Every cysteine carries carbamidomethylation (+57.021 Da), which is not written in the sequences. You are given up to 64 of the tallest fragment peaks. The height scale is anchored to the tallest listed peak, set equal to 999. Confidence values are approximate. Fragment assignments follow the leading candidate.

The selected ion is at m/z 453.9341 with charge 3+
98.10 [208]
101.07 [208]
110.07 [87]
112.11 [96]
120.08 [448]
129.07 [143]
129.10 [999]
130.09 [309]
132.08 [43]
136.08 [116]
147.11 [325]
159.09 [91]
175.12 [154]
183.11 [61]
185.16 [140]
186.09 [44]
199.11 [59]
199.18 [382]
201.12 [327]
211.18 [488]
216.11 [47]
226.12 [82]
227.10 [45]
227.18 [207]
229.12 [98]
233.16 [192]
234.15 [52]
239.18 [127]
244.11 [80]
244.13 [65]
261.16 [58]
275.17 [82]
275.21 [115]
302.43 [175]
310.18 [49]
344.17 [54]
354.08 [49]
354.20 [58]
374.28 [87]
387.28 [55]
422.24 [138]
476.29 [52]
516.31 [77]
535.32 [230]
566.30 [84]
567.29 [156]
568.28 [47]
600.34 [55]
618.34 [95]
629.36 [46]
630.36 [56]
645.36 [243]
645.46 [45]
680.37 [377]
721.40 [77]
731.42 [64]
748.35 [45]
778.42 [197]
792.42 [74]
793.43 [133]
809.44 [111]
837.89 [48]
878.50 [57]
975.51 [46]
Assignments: 112.11 [a1+], 120.08 [Imm-F], 129.10 [y1-H2O+], 130.09 [y1-NH3+], 147.11 [y1+], 211.18 [a2+], 239.18 [b2+], 275.21 [y2+], 354.20 [b3+], 374.28 [y3+], 618.34 [y5+], 629.36 [b5+], 731.42 [y6+], 878.50 [y7+]
Rank 1: (+26.02)-LVDKFLEDVKK
Chance of being right: 80%
Also possible: something unlisted (confidence 20%)
Neutral mass: 1358.780 Da

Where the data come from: The sample derives from Homo sapiens. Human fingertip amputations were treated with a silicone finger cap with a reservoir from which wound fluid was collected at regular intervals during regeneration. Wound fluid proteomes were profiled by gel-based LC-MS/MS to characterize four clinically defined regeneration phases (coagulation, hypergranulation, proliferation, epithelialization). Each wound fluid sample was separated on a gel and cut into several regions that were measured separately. Experimental condition: material: wound fluid; clinical group: fingertip amputation wound; treatment: silicone finger cap. Protease used: trypsin. The mass spectrometer was Q Exactive HF.